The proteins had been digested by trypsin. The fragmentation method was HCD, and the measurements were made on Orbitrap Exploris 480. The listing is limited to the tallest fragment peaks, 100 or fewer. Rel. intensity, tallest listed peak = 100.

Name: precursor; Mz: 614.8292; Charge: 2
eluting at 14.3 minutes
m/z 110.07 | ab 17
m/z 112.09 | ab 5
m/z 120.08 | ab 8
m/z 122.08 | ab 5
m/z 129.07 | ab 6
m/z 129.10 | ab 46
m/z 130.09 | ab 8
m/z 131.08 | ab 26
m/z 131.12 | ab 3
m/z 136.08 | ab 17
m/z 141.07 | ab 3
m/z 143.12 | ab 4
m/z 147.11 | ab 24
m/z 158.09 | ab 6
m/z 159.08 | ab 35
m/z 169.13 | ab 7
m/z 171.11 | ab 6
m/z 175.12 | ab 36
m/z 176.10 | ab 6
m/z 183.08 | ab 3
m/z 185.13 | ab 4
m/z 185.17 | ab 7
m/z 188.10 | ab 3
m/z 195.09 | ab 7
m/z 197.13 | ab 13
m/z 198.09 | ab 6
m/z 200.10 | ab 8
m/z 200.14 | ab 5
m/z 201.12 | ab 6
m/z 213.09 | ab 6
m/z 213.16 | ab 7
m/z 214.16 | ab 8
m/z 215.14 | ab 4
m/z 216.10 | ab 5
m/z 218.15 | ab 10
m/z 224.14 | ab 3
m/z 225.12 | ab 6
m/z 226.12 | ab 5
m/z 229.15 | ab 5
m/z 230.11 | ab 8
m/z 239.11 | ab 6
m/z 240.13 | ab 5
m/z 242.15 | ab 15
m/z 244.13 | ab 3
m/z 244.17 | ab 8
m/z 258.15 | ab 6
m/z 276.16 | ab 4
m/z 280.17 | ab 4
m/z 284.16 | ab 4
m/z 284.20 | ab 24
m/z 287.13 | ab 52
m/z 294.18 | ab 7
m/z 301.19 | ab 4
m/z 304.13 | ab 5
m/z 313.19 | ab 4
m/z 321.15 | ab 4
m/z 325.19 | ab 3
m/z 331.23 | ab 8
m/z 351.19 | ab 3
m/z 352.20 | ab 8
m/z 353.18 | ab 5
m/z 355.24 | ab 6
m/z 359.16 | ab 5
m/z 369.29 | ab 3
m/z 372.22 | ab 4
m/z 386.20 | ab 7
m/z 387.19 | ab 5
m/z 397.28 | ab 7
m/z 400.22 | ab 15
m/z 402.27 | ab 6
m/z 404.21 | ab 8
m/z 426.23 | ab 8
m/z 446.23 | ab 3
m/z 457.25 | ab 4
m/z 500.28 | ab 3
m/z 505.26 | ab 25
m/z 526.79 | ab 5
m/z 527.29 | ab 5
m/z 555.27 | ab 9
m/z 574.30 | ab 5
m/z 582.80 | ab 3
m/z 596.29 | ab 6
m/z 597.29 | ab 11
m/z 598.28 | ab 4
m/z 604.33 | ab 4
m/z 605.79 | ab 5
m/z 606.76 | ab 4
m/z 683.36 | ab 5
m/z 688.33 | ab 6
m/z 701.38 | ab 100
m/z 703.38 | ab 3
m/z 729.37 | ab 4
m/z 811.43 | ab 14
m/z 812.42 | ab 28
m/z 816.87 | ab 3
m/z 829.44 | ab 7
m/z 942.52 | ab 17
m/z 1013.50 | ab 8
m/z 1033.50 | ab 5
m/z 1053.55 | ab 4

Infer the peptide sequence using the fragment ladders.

At charge 2+, a precursor m/z of 614.8292 gives a neutral mass of 1227.644 Da.

y ladder, starting at 19.018 for water plus a proton, read from the C-terminus:
y1 147.11: +128.09 = K
y2 276.16: +129.05 = E
y3 404.21: +128.05 = Q
y4 505.26: +101.05 = T
y5 604.33: +99.07 = V
y6 701.38: +97.05 = P
y7 829.44: +128.06 = Q
y8 942.52: +113.08 = L/I
Interval from the last y ion to the full peptide (MH+): 286.13 = residues left unassigned

With a proton (1.007) as the starting point, the b ladder from the N-terminus reads:
b2 159.08: +158.07 = a mass that would fit A + S, or G + T
b3 287.13: +128.05 = Q
b4 400.22: +113.09 = L/I

The steps fix <158.07>QLQPVTQEK, where a mass stands for residues that they leave open. Mass does not tell L from I, so L stands for either.

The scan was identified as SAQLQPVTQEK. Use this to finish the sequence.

Gap 158.07 -> SA (158.069)
Peptide mass: 1227.646 Da (calculated).

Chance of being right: 0.99
Fragment matches: y1 (147.11) | y2 (276.16) | y3 (404.21) | y4 (505.26) | y5 (604.33) | y6 (701.38) | y6++ (351.19) | y7 (829.44) | y8 (942.52) | b2 (159.08) | b3 (287.13) | b4 (400.22) | y1-H2O (129.10) | y1-NH3 (130.09) | y2-H2O (258.15) | y3-H2O (386.20) | y3-NH3 (387.19) | y7-H2O (811.43) | y7-NH3 (812.42) | y9-NH3 (1053.55) | y9-H2O++ (526.79) | y9-NH3++ (527.29) | b2-H2O (141.07) | a2 (131.08) | a4 (372.22) | PV-CO internal (169.13) | PV internal (197.13) | AQ internal (200.10) | VT internal (201.12) | QL-CO internal (214.16) | QP internal (226.12) | TQ internal (230.11) | QL internal (242.15) | AQL internal (313.19) | QPV internal (325.19) | TQE internal (359.16) | QPVT internal (426.23) | PVTQE internal (555.27)